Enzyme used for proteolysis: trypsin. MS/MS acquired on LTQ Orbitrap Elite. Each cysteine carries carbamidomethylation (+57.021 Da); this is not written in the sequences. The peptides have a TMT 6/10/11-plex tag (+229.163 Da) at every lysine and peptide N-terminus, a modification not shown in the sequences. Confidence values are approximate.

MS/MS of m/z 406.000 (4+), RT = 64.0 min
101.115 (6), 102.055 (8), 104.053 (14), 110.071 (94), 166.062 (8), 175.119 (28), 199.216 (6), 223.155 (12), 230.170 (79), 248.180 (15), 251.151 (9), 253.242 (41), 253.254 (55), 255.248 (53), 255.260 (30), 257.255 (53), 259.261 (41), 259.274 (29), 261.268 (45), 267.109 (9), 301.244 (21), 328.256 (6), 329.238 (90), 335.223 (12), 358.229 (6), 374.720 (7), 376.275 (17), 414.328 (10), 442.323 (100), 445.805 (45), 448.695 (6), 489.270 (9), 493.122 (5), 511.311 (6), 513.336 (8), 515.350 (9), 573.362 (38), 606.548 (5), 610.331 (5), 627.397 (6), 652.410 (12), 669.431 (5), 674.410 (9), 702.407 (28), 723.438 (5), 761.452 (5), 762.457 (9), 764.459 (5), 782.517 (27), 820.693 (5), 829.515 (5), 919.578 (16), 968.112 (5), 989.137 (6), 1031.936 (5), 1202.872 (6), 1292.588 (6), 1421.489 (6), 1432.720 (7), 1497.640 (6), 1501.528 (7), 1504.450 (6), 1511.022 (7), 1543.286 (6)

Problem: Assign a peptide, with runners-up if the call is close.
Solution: VLMEHIHKR
Probability correct: 99%
Also possible: -

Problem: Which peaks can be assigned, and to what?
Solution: {"imm(E)": 102.055, "imm(M)": 104.053, "imm(H)": 110.071, "y1": 175.119, "int. HI-CO": 223.155, "cleaved tag": 230.170, "int. HI": 251.151, "int. EH": 267.109, "a1": 301.244, "b1": 329.238, "y3²⁺": 335.223, "a2": 414.328, "b2": 442.323, "y2-NH3": 515.350, "b3": 573.362, "y3-NH3": 652.410, "y3": 669.431, "a4": 674.410, "b4": 702.407, "y4": 782.517, "y5": 919.578}

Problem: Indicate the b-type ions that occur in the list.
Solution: b1, b2, b3 and b4.

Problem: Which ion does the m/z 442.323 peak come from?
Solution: The ion observed at m/z 442.323 is b2. It represents the first 2 residues (VL), charge 1+.

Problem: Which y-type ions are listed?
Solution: y1, y3, y4 and y5.

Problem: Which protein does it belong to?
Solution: Ribosomal protein L19 (MGAL_10B048134, A0A8B6C9W6), residues 135 to 143.